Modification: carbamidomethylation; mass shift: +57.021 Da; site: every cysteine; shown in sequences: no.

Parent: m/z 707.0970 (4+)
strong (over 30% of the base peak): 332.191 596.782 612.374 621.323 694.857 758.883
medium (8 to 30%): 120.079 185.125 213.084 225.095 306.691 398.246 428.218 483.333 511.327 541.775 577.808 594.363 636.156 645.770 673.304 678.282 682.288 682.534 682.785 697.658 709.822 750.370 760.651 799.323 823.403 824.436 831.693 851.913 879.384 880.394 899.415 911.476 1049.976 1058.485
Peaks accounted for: b3 +RLQ at 398.246 | b4 +I at 511.327 | b5 +T at 612.374 | b5++ at 306.691 | b8 +PDS at 911.476 | b10++ +NG at 541.775 | y4-H3PO4 at 428.218 | y10-H3PO4++ at 577.808 | y11-H3PO4++ at 621.323 | y12-H3PO4++ at 694.857 | y13-H3PO4++ at 758.883 | y14-H3PO4++ at 823.403 | y15-H3PO4++ at 851.913 | y19-H3PO4++ at 1058.485 | b5-H2O at 594.363 | a4 at 483.333 | internal PD at 213.084 | imm F at 120.079
Candidate: RLQITPDSNGEQFSSLIQREPSS[+79.9663]R
Estimated probability: 55%
Other candidates: RLQITPDSNGEQFSSLIQREPS[+79.9663]SR [35%]; RLQITPDSNGEQFSS[+79.9663]LIQREPSSR [5%]
The peaks do not settle the modification site.
Protein: E3 ubiquitin-protein ligase NEDD4-like (NEDD4L, Q96PU5)
Position in protein: 314-337

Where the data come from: organism=Homo sapiens. Acquired on Orbitrap Fusion.